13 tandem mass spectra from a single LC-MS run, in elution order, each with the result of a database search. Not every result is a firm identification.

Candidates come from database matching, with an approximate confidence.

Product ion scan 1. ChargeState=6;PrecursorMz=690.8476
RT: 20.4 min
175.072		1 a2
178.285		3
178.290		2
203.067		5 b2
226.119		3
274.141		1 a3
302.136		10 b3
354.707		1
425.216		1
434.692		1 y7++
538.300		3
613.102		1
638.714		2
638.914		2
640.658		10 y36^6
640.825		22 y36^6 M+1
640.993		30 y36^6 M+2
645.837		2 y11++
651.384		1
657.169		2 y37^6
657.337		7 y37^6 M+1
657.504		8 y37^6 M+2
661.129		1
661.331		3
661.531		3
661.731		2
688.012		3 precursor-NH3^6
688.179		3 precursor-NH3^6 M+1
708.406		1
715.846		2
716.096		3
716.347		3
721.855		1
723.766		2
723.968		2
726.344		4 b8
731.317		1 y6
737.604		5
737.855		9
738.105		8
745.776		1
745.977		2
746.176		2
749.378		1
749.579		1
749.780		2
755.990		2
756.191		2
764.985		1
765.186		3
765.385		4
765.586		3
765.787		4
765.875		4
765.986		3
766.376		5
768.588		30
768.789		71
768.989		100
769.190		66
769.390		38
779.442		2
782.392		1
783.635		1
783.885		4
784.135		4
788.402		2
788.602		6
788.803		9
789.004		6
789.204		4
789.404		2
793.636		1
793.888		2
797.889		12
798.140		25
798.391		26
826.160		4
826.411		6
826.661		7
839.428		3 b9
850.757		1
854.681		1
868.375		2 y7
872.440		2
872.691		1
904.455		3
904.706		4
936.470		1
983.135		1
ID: SDVPQGAAILGAISGAHHVHQM(+15.99)AEHYGVPVILHTDHC(+57.02)AK
How sure: toss-up

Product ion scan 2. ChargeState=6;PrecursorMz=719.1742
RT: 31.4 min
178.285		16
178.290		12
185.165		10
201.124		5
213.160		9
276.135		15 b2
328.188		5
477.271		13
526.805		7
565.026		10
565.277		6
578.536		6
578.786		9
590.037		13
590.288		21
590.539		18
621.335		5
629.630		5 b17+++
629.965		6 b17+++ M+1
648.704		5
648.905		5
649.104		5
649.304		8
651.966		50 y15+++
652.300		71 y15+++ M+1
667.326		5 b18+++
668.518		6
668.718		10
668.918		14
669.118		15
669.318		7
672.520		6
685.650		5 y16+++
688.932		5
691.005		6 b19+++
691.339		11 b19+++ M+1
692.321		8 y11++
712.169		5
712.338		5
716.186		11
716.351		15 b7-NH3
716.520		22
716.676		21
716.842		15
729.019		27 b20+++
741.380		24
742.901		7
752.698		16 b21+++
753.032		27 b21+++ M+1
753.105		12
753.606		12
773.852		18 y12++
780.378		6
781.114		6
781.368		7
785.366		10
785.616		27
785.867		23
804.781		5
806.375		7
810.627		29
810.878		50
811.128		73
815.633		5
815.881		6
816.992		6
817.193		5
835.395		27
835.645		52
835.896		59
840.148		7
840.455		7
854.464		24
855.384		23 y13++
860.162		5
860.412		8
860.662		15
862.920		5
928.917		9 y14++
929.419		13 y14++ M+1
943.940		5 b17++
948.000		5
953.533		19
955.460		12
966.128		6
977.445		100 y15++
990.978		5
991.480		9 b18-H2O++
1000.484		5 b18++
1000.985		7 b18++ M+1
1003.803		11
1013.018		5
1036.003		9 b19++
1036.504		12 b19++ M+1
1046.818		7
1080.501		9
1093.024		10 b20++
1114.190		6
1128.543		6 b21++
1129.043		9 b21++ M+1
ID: FQAAMLAADDDRHITTEIANATPFYYAEDDHQQYLHK
How sure: very likely
PTMs: none | Bond coverage: 11 of 36
Probably mixed in: LVDVAQDLVVTEDDC(+57.02)GTHEGIMMTPVIEGGDVKEPLRDR (6+), giving 213.160 b2 | 328.188 b3 | 741.380 b7 | 854.464 b8 | 953.533 b9

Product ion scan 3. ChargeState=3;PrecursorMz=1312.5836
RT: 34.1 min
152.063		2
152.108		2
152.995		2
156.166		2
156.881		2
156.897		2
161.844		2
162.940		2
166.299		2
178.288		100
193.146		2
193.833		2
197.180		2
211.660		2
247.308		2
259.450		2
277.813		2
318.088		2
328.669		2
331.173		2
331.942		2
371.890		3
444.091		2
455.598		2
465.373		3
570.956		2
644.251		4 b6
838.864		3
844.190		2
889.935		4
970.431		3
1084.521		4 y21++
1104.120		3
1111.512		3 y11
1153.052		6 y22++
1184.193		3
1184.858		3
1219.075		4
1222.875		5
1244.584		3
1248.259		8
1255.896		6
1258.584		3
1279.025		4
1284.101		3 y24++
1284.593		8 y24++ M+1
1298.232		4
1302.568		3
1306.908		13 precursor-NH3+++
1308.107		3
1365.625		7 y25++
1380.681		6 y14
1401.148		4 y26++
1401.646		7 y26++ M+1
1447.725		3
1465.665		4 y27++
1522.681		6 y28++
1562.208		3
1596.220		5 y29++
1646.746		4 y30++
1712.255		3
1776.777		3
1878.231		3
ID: GDVNEETFNEAYMMHTTTSPHYGIVASTETAAAMMK
How sure: very likely
PTMs: none | Bond coverage: 11 of 35

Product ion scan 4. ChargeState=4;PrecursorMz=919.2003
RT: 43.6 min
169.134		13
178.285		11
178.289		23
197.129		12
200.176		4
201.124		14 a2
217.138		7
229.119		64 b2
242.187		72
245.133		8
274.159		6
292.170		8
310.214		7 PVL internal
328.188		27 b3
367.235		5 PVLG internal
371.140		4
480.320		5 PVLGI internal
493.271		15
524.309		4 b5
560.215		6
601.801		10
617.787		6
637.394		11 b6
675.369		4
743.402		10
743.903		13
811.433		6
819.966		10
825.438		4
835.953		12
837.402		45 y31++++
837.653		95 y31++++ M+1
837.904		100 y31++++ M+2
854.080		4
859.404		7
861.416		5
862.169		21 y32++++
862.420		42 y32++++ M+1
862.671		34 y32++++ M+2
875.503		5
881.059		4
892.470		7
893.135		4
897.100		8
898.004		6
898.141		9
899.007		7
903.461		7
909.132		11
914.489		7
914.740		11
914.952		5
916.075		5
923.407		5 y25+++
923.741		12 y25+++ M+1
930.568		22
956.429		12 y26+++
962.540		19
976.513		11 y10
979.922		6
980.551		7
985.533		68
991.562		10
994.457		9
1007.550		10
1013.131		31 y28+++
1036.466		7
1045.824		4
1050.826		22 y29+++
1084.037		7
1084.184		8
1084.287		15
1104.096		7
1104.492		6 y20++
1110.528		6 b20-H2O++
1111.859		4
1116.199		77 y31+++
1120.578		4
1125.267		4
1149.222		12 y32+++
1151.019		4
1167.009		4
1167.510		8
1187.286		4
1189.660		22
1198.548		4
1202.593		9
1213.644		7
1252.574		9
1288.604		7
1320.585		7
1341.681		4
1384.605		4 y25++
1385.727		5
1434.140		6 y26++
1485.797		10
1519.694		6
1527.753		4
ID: VEVPVLGIVENMSVHIC(+57.02)SNC(+57.02)GHHEPIFGTGGAEK
How sure: toss-up

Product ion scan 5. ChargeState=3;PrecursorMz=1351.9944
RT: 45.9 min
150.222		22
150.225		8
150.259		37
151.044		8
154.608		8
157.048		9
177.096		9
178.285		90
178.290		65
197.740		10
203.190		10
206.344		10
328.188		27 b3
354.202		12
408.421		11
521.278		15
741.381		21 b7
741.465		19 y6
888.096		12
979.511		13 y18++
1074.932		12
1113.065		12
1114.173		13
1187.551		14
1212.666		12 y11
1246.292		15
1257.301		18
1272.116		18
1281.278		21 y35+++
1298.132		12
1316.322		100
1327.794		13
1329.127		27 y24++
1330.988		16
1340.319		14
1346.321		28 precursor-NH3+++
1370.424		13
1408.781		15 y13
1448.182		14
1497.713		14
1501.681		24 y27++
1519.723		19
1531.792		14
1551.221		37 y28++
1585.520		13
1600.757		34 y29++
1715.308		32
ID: LVDVAQDLVVTEDDC(+57.02)GTHEGIMM(+15.99)TPVIEGGDVKEPLR
How sure: toss-up
Other contenders: LVDVAQDLVVTEDDC(+57.02)GTHEGIM(+15.99)MTPVIEGGDVKEPLR (toss-up)

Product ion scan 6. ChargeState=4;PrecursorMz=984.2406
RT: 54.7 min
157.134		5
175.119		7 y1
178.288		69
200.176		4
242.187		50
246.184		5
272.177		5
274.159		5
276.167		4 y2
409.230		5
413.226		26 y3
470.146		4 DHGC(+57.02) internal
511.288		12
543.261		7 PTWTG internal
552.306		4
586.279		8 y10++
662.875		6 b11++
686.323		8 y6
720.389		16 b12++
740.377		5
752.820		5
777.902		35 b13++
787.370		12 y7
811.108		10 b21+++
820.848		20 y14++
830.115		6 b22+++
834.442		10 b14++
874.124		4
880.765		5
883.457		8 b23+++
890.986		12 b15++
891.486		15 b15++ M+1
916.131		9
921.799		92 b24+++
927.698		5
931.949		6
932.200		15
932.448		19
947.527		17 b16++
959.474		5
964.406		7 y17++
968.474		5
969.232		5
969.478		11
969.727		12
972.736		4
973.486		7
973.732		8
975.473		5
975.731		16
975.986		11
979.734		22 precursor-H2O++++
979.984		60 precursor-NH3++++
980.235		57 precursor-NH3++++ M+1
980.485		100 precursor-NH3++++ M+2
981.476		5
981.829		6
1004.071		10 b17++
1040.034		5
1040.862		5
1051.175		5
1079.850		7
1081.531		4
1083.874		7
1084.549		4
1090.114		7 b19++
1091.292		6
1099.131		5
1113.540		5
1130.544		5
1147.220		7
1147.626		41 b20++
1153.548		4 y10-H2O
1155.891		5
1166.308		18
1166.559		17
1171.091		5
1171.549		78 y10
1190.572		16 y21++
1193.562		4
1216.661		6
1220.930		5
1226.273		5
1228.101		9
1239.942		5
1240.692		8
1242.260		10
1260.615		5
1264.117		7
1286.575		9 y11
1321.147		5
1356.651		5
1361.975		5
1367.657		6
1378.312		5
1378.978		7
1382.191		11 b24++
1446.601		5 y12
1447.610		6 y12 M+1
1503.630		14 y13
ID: RLPELMSLLRDDDILILTADHGC(+57.02)DPTWTGTDHTR
How sure: near certain
PTMs: carbamidomethylation on C23 | Bond coverage: 18 of 33

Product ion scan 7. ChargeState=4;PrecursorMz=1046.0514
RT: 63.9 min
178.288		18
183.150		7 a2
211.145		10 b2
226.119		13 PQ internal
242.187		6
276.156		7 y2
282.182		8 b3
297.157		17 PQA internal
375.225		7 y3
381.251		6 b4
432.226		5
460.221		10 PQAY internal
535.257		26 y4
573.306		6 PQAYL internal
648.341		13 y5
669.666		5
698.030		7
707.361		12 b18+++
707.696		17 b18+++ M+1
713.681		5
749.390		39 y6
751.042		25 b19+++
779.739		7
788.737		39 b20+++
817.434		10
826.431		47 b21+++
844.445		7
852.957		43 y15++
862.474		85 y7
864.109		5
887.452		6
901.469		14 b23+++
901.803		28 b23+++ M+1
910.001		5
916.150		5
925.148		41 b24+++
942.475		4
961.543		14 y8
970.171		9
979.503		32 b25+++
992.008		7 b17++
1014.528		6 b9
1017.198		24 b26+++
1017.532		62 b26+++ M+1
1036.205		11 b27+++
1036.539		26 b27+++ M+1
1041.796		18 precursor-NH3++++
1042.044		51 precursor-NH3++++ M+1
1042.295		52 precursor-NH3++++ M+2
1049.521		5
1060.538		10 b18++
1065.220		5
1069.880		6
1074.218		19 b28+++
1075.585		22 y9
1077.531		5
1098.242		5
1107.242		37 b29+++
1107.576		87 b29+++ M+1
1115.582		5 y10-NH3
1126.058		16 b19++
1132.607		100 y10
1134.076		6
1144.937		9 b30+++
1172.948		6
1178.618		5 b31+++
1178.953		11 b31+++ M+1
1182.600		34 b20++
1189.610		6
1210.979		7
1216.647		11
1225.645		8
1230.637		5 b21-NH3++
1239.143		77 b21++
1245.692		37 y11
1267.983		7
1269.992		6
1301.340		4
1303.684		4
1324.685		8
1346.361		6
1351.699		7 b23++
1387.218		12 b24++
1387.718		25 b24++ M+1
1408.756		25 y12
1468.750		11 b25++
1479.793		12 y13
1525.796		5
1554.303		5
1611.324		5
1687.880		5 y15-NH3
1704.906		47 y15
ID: LPAVNNIYELREPIAEC(+57.02)HMLLPQAYLGNVITLC(+57.02)VEK
How sure: near certain
PTMs: carbamidomethylation on C17 and carbamidomethylation on C33 | Bond coverage: 21 of 35

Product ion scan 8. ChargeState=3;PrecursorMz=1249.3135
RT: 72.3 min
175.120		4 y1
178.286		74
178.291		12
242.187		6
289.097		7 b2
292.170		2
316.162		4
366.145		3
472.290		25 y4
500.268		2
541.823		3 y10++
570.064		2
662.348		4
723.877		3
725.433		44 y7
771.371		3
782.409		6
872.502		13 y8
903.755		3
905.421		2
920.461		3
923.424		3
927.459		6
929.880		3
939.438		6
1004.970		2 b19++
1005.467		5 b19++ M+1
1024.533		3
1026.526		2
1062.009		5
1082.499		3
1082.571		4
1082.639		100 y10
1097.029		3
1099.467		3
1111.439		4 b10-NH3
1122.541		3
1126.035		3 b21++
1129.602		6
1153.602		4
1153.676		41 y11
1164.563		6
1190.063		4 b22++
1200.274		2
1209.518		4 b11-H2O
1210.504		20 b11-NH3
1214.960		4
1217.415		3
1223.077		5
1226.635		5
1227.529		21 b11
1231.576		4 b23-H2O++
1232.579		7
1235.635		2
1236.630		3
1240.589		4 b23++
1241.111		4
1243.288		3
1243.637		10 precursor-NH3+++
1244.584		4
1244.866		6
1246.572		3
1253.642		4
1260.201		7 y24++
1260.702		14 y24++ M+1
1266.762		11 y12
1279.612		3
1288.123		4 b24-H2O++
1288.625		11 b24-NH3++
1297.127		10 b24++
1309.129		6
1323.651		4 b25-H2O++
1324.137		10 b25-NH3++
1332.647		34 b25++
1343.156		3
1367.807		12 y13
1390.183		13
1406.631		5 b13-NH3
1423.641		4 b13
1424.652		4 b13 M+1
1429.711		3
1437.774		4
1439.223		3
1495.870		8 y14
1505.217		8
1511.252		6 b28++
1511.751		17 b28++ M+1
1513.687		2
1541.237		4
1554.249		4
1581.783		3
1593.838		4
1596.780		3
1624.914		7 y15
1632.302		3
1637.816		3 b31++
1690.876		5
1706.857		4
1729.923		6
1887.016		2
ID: QC(+57.02)PSC(+57.02)GSTHLVPVGLGTEQLEQTLAPLFPGVPISR
How sure: very likely
PTMs: carbamidomethylation on C2 and carbamidomethylation on C5 | Bond coverage: 14 of 34

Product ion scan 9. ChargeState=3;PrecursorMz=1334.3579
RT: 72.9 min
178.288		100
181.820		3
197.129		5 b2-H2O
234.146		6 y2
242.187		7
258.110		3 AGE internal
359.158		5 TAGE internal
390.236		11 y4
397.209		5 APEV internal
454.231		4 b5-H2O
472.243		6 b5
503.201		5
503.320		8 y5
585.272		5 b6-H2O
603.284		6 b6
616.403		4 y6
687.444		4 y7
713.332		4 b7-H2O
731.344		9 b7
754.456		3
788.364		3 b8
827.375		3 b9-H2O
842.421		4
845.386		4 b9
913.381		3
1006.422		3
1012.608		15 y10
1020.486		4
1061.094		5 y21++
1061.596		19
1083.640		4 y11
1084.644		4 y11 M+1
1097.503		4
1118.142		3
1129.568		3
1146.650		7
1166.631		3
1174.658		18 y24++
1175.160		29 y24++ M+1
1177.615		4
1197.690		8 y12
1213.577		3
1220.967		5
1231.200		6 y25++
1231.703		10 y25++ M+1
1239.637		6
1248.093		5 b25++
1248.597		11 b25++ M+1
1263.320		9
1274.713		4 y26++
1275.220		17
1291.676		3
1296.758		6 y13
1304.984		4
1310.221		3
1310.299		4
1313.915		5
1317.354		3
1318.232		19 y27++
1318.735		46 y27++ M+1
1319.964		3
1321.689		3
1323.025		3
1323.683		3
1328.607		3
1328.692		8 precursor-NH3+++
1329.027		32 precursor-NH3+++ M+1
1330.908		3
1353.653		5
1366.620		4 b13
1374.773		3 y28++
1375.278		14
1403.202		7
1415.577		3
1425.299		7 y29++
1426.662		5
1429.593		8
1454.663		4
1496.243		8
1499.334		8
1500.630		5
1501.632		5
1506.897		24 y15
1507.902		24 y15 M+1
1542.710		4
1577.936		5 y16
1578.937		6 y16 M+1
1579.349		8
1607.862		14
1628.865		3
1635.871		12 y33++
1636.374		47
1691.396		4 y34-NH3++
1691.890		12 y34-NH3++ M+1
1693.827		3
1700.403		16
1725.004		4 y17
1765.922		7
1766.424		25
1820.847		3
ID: LTAGEMQGGC(+57.02)FTISSIGGLGTTHFAPIVNAPEVAILGVSK
How sure: near certain
PTMs: carbamidomethylation on C10 | Bond coverage: 24 of 39

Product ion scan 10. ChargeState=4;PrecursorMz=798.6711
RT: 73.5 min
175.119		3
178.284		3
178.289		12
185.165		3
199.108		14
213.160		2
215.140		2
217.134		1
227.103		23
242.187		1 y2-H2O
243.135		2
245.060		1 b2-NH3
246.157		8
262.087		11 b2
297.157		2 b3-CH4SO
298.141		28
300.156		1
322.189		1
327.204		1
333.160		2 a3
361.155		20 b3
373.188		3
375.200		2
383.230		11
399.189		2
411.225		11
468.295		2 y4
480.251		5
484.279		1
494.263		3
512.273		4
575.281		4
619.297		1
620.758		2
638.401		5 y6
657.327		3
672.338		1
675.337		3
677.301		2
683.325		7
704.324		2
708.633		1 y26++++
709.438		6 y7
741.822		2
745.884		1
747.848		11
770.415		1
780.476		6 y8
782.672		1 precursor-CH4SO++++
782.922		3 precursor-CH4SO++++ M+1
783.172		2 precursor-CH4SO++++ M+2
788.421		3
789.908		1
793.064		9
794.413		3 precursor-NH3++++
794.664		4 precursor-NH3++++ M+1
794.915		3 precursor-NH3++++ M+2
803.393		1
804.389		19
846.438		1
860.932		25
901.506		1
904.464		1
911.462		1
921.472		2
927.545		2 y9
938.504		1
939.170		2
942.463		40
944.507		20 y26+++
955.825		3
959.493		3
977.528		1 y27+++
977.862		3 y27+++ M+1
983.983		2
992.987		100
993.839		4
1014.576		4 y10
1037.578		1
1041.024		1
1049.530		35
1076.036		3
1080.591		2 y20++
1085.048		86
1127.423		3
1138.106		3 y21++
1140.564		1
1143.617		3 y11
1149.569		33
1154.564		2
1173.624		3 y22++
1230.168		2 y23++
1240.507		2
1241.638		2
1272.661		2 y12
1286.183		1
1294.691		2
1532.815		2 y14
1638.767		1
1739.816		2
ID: M(+15.99)NVPFQLADSALDKLFLEESFAAGLHALK
How sure: very likely
PTMs: oxidation on M1 | Bond coverage: 15 of 28

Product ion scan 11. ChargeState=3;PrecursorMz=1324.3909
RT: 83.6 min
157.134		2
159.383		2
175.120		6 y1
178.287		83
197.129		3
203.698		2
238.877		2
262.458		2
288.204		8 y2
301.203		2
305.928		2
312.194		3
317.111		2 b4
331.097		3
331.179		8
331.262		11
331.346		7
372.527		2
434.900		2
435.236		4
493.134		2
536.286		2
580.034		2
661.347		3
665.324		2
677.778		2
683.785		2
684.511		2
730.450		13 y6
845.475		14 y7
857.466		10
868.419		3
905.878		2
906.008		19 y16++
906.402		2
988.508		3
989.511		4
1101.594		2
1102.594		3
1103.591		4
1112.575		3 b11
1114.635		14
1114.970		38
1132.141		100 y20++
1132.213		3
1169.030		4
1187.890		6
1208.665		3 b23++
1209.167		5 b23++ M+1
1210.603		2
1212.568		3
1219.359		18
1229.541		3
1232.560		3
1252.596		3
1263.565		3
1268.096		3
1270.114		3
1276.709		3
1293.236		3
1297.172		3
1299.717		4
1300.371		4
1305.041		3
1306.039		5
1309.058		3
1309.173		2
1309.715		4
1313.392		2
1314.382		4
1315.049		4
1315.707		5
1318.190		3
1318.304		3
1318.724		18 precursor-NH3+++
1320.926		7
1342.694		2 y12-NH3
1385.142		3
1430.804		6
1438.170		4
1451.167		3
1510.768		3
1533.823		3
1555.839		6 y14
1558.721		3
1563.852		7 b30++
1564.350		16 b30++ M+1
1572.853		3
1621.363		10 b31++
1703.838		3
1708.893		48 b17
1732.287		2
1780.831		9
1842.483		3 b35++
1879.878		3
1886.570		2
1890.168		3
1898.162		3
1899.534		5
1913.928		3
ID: SGGDVVDQVVRPTGLLDPIIEVRPVATQVDDLLSEIR
How sure: very likely
PTMs: none | Bond coverage: 9 of 36

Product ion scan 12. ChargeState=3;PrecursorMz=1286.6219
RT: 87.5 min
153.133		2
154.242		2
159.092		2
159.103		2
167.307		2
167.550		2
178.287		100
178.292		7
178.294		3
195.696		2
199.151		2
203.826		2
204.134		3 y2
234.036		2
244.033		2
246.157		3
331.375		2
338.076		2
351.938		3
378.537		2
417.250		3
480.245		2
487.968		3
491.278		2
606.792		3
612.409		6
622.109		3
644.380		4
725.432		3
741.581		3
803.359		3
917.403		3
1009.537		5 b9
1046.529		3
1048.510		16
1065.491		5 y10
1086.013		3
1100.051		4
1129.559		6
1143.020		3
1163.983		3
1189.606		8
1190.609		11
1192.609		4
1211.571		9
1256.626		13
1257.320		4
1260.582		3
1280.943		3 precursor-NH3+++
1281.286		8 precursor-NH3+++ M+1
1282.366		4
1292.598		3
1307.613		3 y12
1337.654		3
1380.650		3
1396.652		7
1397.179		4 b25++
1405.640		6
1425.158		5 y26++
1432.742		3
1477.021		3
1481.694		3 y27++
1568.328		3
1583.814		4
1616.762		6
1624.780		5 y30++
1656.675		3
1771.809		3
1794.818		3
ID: FFSIDGTKLPDAVEEAIEAEMEKEISC(+57.02)VDSAELGK
How sure: toss-up

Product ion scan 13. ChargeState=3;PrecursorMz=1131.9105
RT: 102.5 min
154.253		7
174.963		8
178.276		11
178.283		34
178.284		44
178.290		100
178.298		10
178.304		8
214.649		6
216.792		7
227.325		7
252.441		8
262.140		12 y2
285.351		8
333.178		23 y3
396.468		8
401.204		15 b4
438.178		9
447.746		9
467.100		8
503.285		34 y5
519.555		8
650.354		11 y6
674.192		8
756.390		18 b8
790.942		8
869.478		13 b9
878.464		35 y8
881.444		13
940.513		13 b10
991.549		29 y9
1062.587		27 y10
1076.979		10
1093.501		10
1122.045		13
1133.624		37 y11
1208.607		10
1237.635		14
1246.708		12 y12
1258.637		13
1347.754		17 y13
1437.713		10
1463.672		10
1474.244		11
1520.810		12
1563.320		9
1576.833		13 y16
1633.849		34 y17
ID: GTEIVANAIADSEAFSIAGGGDTLAAIDLFGIADK
How sure: very likely
PTMs: none | Bond coverage: 16 of 34

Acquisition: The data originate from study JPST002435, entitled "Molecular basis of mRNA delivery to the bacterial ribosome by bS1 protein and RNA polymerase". The sample material stems from Escherichia coli. Conditions of this sample: fraction: peptide SEC fraction 5. The peptides result from digestion with trypsin. Instrument: Orbitrap Fusion Lumos, HCD.